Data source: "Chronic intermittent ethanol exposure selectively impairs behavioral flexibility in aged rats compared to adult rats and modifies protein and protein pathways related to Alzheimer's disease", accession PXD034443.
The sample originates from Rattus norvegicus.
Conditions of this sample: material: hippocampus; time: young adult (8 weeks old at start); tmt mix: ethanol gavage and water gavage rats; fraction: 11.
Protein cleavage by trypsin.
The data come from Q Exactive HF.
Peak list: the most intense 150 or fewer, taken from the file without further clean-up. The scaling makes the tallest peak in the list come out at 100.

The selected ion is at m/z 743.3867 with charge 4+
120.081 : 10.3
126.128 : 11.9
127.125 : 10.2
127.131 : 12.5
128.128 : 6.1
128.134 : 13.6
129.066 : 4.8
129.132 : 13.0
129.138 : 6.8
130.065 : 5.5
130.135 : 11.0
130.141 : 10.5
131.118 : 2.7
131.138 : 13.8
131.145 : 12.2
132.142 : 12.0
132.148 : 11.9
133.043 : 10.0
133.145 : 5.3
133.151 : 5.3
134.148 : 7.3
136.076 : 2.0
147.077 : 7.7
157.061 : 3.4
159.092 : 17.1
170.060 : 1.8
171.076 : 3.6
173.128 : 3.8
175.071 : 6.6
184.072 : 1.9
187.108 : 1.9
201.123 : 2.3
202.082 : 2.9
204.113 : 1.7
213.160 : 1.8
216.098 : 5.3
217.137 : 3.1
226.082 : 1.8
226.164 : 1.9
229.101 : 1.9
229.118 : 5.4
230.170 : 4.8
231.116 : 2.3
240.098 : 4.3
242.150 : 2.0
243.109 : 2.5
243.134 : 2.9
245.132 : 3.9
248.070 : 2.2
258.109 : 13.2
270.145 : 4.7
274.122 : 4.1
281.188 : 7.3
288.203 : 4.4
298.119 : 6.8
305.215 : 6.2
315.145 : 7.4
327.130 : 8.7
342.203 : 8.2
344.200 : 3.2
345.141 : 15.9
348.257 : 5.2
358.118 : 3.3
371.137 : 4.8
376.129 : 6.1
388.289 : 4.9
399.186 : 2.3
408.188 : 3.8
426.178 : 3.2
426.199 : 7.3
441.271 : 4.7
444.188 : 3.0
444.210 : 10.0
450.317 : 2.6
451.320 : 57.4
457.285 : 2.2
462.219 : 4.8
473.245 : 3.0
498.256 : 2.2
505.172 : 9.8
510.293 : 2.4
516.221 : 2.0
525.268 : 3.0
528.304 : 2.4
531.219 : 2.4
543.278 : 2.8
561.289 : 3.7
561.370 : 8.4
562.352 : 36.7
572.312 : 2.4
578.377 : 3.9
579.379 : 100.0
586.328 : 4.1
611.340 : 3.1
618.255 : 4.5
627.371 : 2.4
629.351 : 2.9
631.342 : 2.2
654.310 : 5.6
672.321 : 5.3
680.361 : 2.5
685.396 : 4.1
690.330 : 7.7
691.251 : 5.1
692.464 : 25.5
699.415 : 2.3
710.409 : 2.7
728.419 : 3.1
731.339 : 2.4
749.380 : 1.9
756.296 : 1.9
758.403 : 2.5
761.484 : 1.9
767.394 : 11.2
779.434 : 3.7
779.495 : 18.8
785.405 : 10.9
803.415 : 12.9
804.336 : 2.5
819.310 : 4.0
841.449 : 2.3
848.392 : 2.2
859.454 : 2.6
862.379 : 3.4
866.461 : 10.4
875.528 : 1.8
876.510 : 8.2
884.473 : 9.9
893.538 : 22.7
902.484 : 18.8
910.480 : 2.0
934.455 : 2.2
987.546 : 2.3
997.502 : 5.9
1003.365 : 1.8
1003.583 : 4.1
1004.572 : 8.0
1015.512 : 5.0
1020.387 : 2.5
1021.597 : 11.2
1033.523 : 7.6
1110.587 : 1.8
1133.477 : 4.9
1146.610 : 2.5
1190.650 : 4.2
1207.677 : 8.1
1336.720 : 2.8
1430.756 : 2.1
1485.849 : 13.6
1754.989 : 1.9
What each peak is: 451.32: y1, 226.16: y1(2+), 579.38: y2, 692.46: y3, 779.50: y4, 893.54: y5, 1021.60: y6, 1207.68: y7, 1336.72: y8, 175.07: b2, 462.22: b5, 561.29: b6, 690.33: b7, 803.42: b8, 902.48: b9, 1033.52: b10, 1146.61: b11, 561.37: y2-18, 562.35: y2-17, 761.48: y4-18, 875.53: y5-18, 876.51: y5-17, 1003.58: y6-18, 1004.57: y6-17, 1190.65: y7-17, 157.06: b2-18, 258.11: b3-18, 345.14: b4-18, 444.21: b5-18, 543.28: b6-18, 672.32: b7-18, 785.41: b8-18, 884.47: b9-18, 1015.51: b10-18, 147.08: a2, 173.13: internal SI-28, 184.07: internal NS-18, 187.11: internal SV, 201.12: internal SI, 202.08: internal NS, 213.16: internal LV, 216.10: internal SQ, 217.14: internal ML-28, 229.12: internal VE, 231.12: internal VM, 242.15: internal IQ, 243.11: internal QN, 243.13: internal EL, 245.13: internal ML, 248.07: internal C[Carbamidomethyl]S, 274.12: internal LC[Carbamidomethyl], 315.15: internal WQ, 342.20: internal VEL, 344.20: internal LVM, 358.12: internal C[Carbamidomethyl]SQ-18, 376.13: internal C[Carbamidomethyl]SQ, 426.18: internal QEW-18, 441.27: internal VVEL, 444.19: internal QEW, 457.29: internal LVML, 473.25: internal ELVM, 505.17: internal C[Carbamidomethyl]SQE, 516.22: internal WQNS, 531.22: internal SQEW, 133.04: immonium C(cam), 159.09: immonium W, 305.22: whole tag, 126.13: reporter, 127.13: reporter, 127.13: reporter, 128.13: reporter, 128.13: reporter, 129.13: reporter, 129.14: reporter, 130.14: reporter, 130.14: reporter, 131.14: reporter, 131.15: reporter, 132.14: reporter, 132.15: reporter, 133.15: reporter, 133.15: reporter, 134.15: reporter
Leading candidate: SSTSVVELVMLLC[Carbamidomethyl]SQEWQNSIQK[TMTpro]
Estimated confidence: 0.99
Modifications: carbamidomethylation on C13 and a TMTpro tag on K23
Formula: C122[13C]7H213N31[15N]2O42S2
Calculated mass: 2969.5163 Da
Error: +0.5 ppm
Explained intensity: 75%
Cleavages seen: 16 of 22
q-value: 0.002
Protein's organism: Rattus norvegicus
Residues whose order the peaks leave open: T3-V5, L12-Q15